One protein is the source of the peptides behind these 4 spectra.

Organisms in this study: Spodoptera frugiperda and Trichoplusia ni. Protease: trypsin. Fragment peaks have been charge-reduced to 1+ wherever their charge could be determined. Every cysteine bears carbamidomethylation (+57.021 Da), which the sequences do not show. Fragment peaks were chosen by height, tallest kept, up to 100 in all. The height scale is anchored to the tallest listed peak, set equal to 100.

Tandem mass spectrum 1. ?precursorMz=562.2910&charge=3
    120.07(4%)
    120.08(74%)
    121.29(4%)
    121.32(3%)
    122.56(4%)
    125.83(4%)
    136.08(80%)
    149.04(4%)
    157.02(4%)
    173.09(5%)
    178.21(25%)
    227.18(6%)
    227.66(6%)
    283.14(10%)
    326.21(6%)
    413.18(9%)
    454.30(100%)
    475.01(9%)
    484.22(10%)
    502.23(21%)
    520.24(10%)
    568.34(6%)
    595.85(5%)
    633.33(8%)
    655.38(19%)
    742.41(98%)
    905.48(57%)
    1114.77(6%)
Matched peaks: 454.30 y(4); 227.66 y(4)^2; 655.38 y(6) +SN; 742.41 y(7) +S; 905.48 y(8) +Y; 520.24 b(5); 633.33 b(6) +L; 502.23 b(5)-18; 173.09 a(2); 120.08 immonium F; 136.08 immonium Y
Call: EAFTALFYSSNPPLK
Estimated confidence: 99%

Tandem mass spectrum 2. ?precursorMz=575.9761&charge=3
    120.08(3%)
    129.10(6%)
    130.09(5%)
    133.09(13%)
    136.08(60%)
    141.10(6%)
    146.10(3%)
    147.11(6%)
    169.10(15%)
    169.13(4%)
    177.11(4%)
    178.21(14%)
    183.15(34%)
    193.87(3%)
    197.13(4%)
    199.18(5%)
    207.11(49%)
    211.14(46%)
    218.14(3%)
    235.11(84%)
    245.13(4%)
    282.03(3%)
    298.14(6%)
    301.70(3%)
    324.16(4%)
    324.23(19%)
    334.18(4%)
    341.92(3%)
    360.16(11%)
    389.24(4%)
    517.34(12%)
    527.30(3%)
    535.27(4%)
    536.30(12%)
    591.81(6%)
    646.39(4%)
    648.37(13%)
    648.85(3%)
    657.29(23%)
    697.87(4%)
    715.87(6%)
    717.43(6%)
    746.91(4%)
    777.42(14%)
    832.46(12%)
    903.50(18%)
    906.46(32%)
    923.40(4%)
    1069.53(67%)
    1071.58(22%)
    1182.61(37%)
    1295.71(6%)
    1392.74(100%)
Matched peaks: 147.11 y(1) +K; 389.24 y(3) +LE; 517.34 y(4) +K; 648.37 y(5) +M; 777.42 y(6) +E; 906.46 y(7) +E; 1069.53 y(8) +Y; 535.27 y(8)^2; 1182.61 y(9) +L; 591.81 y(9)^2; 1392.74 y(11) +PL; 235.11 b(2) +YA; 334.18 b(3) +V; 129.10 y(1)-18; 130.09 y(1)-17; 207.11 a(2); 169.13 int. VP-28; 183.15 int. PL-28; 197.13 int. VP; 211.14 int. PL; 324.23 int. PLL; 136.08 immonium Y
Call: YAVPLLYEEMKLEK
Estimated confidence: 99%

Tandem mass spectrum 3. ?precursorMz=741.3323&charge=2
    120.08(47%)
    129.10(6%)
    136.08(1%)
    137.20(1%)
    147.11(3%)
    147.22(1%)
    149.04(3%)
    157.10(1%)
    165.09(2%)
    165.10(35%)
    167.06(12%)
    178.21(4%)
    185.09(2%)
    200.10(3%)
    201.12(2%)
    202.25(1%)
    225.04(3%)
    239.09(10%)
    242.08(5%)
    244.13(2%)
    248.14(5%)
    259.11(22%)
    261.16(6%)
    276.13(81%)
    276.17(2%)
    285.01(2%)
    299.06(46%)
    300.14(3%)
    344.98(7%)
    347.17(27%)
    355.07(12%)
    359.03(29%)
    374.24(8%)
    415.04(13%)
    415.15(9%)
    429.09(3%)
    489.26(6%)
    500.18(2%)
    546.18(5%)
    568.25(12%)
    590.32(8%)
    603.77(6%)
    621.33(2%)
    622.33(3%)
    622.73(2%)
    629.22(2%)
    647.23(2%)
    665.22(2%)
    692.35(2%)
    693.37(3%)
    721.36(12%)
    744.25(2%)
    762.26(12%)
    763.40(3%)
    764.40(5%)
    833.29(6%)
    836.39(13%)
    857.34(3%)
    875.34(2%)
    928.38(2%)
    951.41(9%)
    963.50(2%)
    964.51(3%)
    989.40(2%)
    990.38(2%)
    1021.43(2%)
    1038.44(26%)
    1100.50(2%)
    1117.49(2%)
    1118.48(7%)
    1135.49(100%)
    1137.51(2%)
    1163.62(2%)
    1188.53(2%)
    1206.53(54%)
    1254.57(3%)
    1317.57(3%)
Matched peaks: 147.11 y(1) +K; 261.16 y(2) +N; 374.24 y(3) +L; 489.26 y(4) +D; 590.32 y(5) +T; 721.36 y(6) +M; 836.39 y(7) +D; 951.41 y(8) +D; 1038.44 y(9) +S; 1135.49 y(10) +P; 568.25 y(10)^2; 1206.53 y(11) +A; 603.77 y(11)^2; 276.13 b(2) +FQ; 347.17 b(3) +A; 129.10 y(1)-18; 244.13 y(2)-17; 1021.43 y(9)-17; 1117.49 y(10)-18; 1118.48 y(10)-17; 1188.53 y(11)-18; 259.11 b(2)-17; 875.34 b(8)-17; 1317.57 b(12)-18; 248.14 a(2); 157.10 int. PS-28; 185.09 int. PS; 200.10 int. QA; 415.15 int. PSDD; 647.23 int. PSDDMT; 120.08 immonium F
Call: FQAPSDDMTDLNK
Estimated confidence: 99%

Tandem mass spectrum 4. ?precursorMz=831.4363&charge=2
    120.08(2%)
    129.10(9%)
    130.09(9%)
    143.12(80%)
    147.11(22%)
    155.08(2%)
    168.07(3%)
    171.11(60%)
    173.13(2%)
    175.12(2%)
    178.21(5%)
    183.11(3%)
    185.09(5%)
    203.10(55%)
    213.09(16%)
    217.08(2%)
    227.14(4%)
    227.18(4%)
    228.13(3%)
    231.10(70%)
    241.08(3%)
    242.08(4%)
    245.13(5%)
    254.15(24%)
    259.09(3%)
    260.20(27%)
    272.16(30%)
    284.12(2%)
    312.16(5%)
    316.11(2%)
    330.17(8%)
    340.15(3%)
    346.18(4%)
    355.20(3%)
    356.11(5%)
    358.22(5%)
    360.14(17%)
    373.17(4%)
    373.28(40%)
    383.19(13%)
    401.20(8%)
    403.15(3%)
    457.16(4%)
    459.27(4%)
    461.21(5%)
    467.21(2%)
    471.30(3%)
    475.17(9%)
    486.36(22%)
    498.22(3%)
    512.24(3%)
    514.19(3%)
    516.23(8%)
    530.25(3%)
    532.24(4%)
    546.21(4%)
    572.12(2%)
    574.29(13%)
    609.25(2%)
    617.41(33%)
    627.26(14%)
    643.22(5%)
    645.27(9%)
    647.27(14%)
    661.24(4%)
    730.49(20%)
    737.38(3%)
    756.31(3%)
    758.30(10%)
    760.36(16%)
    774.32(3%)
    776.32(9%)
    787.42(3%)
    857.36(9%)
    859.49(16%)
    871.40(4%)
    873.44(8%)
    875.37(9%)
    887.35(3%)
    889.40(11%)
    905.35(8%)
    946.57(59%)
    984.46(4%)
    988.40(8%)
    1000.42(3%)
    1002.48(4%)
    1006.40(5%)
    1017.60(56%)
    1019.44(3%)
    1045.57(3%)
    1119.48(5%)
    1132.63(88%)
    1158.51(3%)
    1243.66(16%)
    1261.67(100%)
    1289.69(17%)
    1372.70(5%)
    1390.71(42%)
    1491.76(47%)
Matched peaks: 147.11 y(1) +K; 260.20 y(2) +L; 373.28 y(3) +L; 486.36 y(4) +I; 617.41 y(5) +M; 730.49 y(6) +L; 946.57 y(8) +DT; 1017.60 y(9) +A; 1132.63 y(10) +D; 1261.67 y(11) +E; 1390.71 y(12) +E; 1491.76 y(13) +T; 171.11 b(2) +AV; 272.16 b(3) +T; 401.20 b(4) +E; 530.25 b(5) +E; 645.27 b(6) +D; 129.10 y(1)-18; 130.09 y(1)-17; 1243.66 y(11)-18; 1372.70 y(12)-18; 737.38 y(13)-18^2; 254.15 b(3)-18; 383.19 b(4)-18; 512.24 b(5)-18; 627.26 b(6)-18; 1158.51 b(11)-18; 143.12 a(2); 203.10 int. TE-28; 213.09 int. TE-18; 217.08 int. DT; 227.18 int. IL; 231.10 int. TE; 241.08 int. EE-18; 245.13 int. LM; 259.09 int. EE; 312.16 int. VTE-18; 316.11 int. EDA; 330.17 int. VTE; 346.18 int. TLM; 358.22 int. LMI; 360.14 int. TEE; 403.15 int. DADT; 459.27 int. TLMI; 461.21 int. DTLM; 471.30 int. LMIL; 475.17 int. TEED
Call: AVTEEDADTLMILLK
Estimated confidence: 99%

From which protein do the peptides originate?
Ras GTPase-activating-like protein IQGAP1 (LOC113496366, A0A7E5VSN3, Trichoplusia ni).